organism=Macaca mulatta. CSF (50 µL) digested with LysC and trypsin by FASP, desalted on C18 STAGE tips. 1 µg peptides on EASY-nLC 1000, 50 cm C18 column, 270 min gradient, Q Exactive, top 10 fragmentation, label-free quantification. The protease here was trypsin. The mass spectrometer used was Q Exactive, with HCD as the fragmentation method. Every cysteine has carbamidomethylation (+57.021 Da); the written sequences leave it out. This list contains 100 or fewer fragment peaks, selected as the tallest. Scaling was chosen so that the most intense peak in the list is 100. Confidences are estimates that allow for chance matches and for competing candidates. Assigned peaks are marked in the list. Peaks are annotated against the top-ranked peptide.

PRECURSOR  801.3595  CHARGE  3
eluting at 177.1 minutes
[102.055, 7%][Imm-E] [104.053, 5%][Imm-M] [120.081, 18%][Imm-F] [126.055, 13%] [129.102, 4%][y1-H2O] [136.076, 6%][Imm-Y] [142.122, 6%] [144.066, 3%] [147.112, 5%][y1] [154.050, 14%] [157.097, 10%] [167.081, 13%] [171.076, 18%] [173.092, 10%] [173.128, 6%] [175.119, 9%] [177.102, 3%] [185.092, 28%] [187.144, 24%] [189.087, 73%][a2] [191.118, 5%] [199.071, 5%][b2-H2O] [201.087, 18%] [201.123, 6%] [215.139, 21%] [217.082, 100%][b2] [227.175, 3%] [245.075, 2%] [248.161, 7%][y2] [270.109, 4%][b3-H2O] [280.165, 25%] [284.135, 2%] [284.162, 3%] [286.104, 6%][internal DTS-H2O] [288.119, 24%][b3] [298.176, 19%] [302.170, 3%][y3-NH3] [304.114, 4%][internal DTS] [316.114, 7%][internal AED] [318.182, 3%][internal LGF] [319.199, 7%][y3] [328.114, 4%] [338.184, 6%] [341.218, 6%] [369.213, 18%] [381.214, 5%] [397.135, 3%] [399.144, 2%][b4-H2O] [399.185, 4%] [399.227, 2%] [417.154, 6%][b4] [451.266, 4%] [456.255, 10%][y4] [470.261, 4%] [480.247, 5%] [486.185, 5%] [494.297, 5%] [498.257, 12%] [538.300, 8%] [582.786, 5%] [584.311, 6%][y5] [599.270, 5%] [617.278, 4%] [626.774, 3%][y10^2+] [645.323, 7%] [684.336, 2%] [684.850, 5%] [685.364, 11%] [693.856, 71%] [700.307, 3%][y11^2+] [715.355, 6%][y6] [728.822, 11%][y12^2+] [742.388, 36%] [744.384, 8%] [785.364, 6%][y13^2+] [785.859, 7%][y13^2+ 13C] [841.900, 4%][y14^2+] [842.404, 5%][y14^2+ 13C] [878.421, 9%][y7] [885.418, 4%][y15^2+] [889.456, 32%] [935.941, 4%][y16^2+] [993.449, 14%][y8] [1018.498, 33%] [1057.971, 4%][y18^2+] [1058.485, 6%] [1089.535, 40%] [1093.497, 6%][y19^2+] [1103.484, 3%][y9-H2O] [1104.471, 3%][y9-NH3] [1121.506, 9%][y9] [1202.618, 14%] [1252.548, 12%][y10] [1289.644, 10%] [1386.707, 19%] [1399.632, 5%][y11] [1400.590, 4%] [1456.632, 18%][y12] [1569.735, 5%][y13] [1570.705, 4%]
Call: SEAEDTSLLGFMQDYMQHATK (0.99)
Mods: none; Elemental formula: C102H156N26O37S2; Matched intensity: 40%; Termini: one end was not made by the enzyme; Order not fixed by the main ion series: S1-E2